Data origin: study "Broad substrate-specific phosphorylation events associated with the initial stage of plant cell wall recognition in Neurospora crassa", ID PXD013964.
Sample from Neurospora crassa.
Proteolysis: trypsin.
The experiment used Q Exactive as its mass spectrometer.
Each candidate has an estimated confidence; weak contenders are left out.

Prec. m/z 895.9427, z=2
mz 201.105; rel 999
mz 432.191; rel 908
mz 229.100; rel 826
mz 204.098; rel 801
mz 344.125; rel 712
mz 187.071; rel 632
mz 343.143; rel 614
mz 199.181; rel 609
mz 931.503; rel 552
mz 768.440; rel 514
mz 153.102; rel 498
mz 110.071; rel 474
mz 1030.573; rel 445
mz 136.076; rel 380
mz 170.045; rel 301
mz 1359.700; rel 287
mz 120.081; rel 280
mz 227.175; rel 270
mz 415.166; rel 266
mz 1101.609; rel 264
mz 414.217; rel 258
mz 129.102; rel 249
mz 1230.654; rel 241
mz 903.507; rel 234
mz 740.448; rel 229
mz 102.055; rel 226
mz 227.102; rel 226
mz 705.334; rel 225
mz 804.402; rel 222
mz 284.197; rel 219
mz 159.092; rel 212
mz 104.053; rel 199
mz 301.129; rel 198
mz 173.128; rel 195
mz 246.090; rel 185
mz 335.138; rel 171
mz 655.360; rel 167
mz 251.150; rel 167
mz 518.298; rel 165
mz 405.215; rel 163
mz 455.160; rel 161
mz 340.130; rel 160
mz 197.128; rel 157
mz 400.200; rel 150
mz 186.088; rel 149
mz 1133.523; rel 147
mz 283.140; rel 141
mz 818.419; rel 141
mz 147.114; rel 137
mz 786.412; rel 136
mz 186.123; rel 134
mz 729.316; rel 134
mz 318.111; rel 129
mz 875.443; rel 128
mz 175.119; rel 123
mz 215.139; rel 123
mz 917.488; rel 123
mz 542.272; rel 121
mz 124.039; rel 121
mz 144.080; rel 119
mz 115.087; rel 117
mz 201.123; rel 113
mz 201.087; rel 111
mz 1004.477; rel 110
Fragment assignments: 204.098 (y2), 335.138 (y3), 432.191 (y4), 227.175 (b2), 284.197 (b3), 518.298 (b5), 768.440 (b7), 931.503 (b8), 1030.573 (b9), 1101.609 (b10), 1230.654 (b11), 1359.700 (b12), 186.088 (y2-18), 187.071 (y2-17), 318.111 (y3-17), 415.166 (y4-17), 199.181 (a2), 740.448 (a7), 903.507 (a8), 201.087 (int. AE), 201.105 (int. PM-28), 227.102 (int. EP), 229.100 (int. PM), 246.090 (int. MN), 251.150 (int. LH), 301.129 (int. HY), 343.143 (int. PMN), 400.200 (int. HYV), 405.215 (int. LGAY), 414.217 (int. YLH), 102.055 (imm(E)), 104.053 (imm(M)), 110.071 (imm(H)), 136.076 (imm(Y))
First choice: LLGAYLHYVAEEPMNA
Est. probability: 98%
Alternative assignments: none close
Mods: none | Monoisotopic mass: 1789.8709 Da | Intensity explained: 68% | Bonds covered: 11 of 15 | Neutral mass: 1789.871 Da | Order not shown by the fragments: A4-Y5, L6-H7, N15-A16